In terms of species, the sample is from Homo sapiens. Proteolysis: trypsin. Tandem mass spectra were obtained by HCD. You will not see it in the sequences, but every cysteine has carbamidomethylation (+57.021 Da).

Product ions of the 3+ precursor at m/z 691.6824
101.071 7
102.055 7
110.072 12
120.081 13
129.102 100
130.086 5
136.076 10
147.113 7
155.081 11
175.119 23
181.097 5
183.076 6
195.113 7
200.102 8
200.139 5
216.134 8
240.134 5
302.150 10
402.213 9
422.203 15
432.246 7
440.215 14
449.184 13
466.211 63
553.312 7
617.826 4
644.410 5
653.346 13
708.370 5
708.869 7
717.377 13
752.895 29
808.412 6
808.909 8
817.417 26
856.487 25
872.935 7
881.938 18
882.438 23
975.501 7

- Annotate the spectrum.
  m/z 101.071: immonium Q
m/z 102.055: immonium E
m/z 136.076: immonium Y
m/z 155.081: a2
m/z 175.119: y1
m/z 183.076: b2
m/z 200.102: int(AQ)
m/z 200.139: int(AK)
m/z 422.203: b4-H2O
m/z 432.246: y6 2+
m/z 440.215: b4
m/z 553.312: y8 2+
m/z 617.826: y9 2+
m/z 653.346: y10 2+
m/z 708.370: y11-H2O 2+
m/z 708.869: y11-NH3 2+
m/z 717.377: y11 2+
m/z 752.895: y12 2+
m/z 808.412: y13-H2O 2+
m/z 808.909: y13-NH3 2+
m/z 817.417: y13 2+
m/z 872.935: y14-H2O 2+
m/z 881.938: y14 2+
m/z 882.438: y14 2+ iso1
m/z 975.501: y7-NH3

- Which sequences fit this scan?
  1) [-17.0265]-QAKEEAQAEIEQYRLQR (confidence 99%)

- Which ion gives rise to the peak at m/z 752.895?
  m/z: 752.895 | Ion: y12 2+ | Description: the last 12 residues (AQAEIEQYRLQR), charge 2+